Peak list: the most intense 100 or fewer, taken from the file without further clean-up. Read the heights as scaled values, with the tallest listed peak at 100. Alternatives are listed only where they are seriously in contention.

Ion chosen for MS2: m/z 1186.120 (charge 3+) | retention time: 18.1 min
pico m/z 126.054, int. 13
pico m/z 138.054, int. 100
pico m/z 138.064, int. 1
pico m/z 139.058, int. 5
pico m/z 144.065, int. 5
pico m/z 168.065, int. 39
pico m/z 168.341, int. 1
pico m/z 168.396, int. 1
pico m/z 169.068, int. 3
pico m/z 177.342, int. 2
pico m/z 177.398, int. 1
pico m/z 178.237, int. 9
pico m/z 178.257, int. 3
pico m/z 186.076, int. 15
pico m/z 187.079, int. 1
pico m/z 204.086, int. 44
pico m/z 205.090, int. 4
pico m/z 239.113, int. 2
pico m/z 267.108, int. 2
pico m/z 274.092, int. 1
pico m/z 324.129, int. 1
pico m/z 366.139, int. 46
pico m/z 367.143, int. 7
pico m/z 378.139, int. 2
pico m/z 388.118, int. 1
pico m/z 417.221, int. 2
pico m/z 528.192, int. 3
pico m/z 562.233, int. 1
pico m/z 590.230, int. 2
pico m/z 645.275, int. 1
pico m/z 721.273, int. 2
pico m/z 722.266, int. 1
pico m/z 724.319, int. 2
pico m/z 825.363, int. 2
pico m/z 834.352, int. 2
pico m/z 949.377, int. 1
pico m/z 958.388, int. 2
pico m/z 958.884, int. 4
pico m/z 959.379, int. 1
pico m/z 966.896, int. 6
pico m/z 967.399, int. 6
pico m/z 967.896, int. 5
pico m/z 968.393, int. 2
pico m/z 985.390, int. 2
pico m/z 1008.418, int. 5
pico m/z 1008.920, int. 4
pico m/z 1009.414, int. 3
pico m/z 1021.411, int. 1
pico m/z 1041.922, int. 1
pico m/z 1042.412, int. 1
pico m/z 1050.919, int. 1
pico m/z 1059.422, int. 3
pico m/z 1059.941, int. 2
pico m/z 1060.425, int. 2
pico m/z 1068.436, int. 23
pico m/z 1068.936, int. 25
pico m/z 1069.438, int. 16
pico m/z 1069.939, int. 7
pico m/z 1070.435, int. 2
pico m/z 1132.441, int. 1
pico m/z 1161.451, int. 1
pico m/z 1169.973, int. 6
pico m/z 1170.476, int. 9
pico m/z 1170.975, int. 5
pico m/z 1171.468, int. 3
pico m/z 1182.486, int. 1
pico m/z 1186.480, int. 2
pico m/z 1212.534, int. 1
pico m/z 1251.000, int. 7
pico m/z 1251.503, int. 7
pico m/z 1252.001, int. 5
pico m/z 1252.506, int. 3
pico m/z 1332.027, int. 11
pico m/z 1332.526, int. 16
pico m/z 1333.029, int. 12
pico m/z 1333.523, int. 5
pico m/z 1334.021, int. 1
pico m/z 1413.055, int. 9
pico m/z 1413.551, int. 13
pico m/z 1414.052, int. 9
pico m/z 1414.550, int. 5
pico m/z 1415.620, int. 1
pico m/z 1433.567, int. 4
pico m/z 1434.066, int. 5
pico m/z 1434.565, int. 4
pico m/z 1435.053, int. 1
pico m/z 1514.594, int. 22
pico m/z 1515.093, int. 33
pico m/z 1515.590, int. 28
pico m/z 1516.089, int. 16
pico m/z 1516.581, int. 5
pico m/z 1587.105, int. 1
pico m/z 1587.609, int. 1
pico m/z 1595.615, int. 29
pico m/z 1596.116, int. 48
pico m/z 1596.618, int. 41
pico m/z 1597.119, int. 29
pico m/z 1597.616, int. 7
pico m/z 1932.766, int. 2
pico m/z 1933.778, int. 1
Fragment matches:
mz,ion
138.054,HexNAc fragment
139.058,HexNAc fragment isotope
144.065,HexNAc fragment
168.065,HexNAc-2H2O
169.068,HexNAc-2H2O isotope
186.076,HexNAc-H2O
187.079,HexNAc-H2O isotope
204.086,HexNAc
205.090,HexNAc isotope
239.113,a2
267.108,b2
324.129,internal EGH
366.139,HexHexNAc
367.143,HexHexNAc isotope
378.139,b3-H2O
417.221,y4
528.192,Hex2HexNAc
562.233,a5
590.230,b5
721.273,b6
724.319,y6
825.363,y7
834.352,b7
966.896,Y0^2
967.399,Y0^2 isotope
967.896,Y0^2 2nd isotope
968.393,Y0^2 3rd isotope
985.390,y8
1068.436,Y1^2
1068.936,Y1^2 isotope
1069.438,Y1^2 2nd isotope
1069.939,Y1^2 3rd isotope
1169.973,Y2^2
1170.476,Y2^2 isotope
1170.975,Y2^2 2nd isotope
1171.468,Y2^2 3rd isotope
1212.534,y10
1251.000,Y3^2
1251.503,Y3^2 isotope
1252.001,Y3^2 2nd isotope
1252.506,Y3^2 3rd isotope
1332.027,Y4^2
1332.526,Y4^2 isotope
1333.029,Y4^2 2nd isotope
1333.523,Y4^2 3rd isotope
1413.055,Y5^2
1413.551,Y5^2 isotope
1414.052,Y5^2 2nd isotope
1414.550,Y5^2 3rd isotope
1932.766,Y0
1933.778,Y0 isotope
Likeliest peptide: HEEGHMLNC[+57.0215]TC[+57.0215]FGQGR plus an N-glycan near 1623 Da; its composition is open, taking the precursor as the M+1 isotope peak [strong]
Observed mass: 3555.338 Da

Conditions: Recorded for this sample: organism: Homo sapiens; material: blood plasma, purified IgG; clinical group: benign prostatic hyperplasia; extract: HILIC N-glycopeptide enrichment. Protease: trypsin. Acquisition details: instrument Orbitrap Fusion Lumos, fragmentation HCD.